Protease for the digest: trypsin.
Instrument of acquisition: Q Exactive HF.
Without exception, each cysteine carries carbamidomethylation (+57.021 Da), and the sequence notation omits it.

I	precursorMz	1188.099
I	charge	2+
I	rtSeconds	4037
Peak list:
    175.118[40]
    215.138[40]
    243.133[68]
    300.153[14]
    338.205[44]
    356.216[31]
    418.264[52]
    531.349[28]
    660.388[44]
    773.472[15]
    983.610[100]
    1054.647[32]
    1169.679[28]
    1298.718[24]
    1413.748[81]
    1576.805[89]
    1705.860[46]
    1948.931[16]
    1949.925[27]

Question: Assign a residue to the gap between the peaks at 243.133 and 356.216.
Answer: The separation is 113.083, consistent with leucine or isoleucine (L/I) at residue mass 113.084.

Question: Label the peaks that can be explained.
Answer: 215.138 a2+, 243.133 b2+, 300.153 internal LAD, 338.205 b3-H2O+, 356.216 b3+, 418.264 y4+, 531.349 y5+, 660.388 y6+, 773.472 y7+, 983.610 y9+, 1054.647 y10+, 1169.679 y11+, 1298.718 y12+, 1413.748 y13+, 1576.805 y14+, 1705.860 y15+, 1948.931 y17+, 1949.925 y17+ 13C

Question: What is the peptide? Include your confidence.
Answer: {"ELLADQEYDEDAPIIQ(deam)ISALK": 0.99}

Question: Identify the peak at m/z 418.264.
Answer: Peak m/z 418.264 -> y4+: the last 4 residues (SALK), charge 1+.

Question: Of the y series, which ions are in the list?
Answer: y4, y5, y6, y7, y9, y10, y11, y12, y13, y14, y15 and y17.